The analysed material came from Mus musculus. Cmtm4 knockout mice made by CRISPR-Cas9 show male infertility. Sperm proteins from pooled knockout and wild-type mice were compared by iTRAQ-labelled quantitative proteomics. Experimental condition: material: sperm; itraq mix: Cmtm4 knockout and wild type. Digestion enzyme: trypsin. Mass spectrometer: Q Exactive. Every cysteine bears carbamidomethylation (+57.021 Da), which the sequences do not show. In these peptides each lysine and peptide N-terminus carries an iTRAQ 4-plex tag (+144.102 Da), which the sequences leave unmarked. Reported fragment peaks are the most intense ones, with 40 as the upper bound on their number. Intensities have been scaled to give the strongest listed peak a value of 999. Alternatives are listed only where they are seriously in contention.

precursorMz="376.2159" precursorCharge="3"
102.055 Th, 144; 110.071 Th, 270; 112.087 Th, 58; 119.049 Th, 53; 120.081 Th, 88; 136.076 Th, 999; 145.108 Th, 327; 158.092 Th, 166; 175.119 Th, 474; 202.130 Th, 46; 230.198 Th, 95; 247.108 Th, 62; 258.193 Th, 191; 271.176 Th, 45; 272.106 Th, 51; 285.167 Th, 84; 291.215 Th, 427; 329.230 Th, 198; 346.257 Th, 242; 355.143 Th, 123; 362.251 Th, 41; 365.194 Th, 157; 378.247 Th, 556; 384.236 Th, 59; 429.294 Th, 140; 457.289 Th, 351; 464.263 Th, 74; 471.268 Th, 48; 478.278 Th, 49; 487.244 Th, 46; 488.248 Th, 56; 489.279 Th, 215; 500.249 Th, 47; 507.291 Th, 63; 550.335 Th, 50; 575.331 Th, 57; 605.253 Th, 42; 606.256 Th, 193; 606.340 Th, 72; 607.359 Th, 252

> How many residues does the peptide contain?
Its length is 7 residues.

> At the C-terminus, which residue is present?
Lysine (K).

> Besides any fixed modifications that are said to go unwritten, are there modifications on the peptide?
No, there is none to report.

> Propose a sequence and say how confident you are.
LAQYESK
Posterior probability: 98%
Next best: none

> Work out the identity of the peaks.
102.055 immonium E, 136.076 immonium Y, 145.108 whole tag, 230.198 a1, 258.193 b1, 291.215 y1, 329.230 b2, 378.247 y2, 429.294 a3, 457.289 b3, 489.279 y3-H2O, 507.291 y3